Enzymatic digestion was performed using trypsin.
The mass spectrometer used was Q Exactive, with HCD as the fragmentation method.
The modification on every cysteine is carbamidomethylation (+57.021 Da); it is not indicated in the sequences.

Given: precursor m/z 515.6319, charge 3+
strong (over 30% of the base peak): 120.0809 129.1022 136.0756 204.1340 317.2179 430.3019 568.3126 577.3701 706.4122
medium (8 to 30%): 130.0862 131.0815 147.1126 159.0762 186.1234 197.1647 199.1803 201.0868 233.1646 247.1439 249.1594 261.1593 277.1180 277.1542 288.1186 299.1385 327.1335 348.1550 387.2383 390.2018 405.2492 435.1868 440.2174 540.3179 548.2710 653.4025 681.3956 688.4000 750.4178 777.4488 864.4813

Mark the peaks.
Imm-F 120.08, y1-H2O 129.10, y1-NH3 130.09, int SA-CO 131.08, Imm-Y 136.08, y1 147.11, int SA 159.08, y2-H2O 186.12, int AE 201.09, y2 204.13, int FL-CO 233.16, int LY-CO 249.16, int FL 261.16, int EF 277.12, int LY 277.15, int SAE 288.12, int YY-CO 299.14, y3 317.22, int YY 327.13, int AEF 348.16, b3-H2O 387.24, int EFL 390.20, b3 405.25, y4 430.30, int SAEF 435.19, int LYY 440.22, a4 540.32, b4 568.31, y5 577.37, a5 653.40, b5 681.40, y6-H2O 688.40, y6 706.41, b6-H2O 750.42, y7 777.45, y8 864.48

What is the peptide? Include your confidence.
KLYYISAEFLIGK
Match probability: 0.99
Close rivals: none in contention